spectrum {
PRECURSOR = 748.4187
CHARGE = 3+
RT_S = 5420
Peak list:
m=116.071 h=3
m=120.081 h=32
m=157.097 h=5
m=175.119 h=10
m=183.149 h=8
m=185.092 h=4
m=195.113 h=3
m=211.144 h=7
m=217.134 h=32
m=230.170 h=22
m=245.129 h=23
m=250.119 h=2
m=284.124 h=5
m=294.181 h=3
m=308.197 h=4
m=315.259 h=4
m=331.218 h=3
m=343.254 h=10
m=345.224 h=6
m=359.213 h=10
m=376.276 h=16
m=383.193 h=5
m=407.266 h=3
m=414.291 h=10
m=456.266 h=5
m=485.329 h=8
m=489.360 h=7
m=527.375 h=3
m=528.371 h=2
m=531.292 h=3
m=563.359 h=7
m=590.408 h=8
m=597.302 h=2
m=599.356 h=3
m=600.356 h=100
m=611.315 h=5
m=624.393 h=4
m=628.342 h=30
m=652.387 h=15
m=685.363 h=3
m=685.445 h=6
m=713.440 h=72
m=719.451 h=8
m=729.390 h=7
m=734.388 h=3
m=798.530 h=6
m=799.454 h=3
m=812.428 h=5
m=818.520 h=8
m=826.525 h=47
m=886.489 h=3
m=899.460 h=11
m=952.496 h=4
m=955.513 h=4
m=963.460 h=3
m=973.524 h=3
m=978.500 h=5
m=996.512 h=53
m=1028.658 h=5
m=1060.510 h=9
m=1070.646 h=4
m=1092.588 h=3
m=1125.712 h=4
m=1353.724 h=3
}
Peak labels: 175.119 (y1 +R), 345.224 (y3 +VA), 531.292 (y5 +GE), 628.342 (y6 +P), 729.390 (y7 +T), 963.460 (y9 +SM(+15.99)), 1060.510 (y10 +P), 343.254 (b1 +(+229.16)-L), 414.291 (b2 +A), 485.329 (b3 +A), 600.356 (b4 +D), 713.440 (b5 +L), 826.525 (b6 +L), 1070.646 (b8 +PF), 611.315 (y6-NH3), 812.428 (y8-CH4SO), 899.460 (y9-CH4SO), 996.512 (y10-CH4SO), 1353.724 (y13-CH4SO), 315.259 (a1), 685.445 (a5), 798.530 (a6), 157.097 (int(PS-CO)), 183.149 (int(LP-CO)), 185.092 (int(PS)), 211.144 (int(LP)), 217.134 (int(PF-CO)), 245.129 (int(PF)), 284.124 (int(PGE)), 383.193 (int(PGEV)), 120.081 (F immonium), 230.170 (tag ion)
Peptide matches:
1. (+229.16)-LAADLLPFIPSM(+15.99)TPGEVAR [very high]
Modifications: a TMT 6/10/11-plex tag on the N-terminus and oxidation on M12; Calculated monoisotopic mass: 2242.2234 Da; Error: +4.8 ppm; Matched intensity: 78%; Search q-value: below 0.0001; Organism: Mus musculus; Precursor neutral mass: 2242.234 Da; Residues the ladder does not order: P7-F8, S11-M12, G15-E16, V17-A18

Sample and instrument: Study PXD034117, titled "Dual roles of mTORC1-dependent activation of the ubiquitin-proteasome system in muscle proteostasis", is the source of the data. Sample: Mus musculus. Experimental condition: material: skeletal muscle. Protease: trypsin. The instrument used was Q Exactive HF.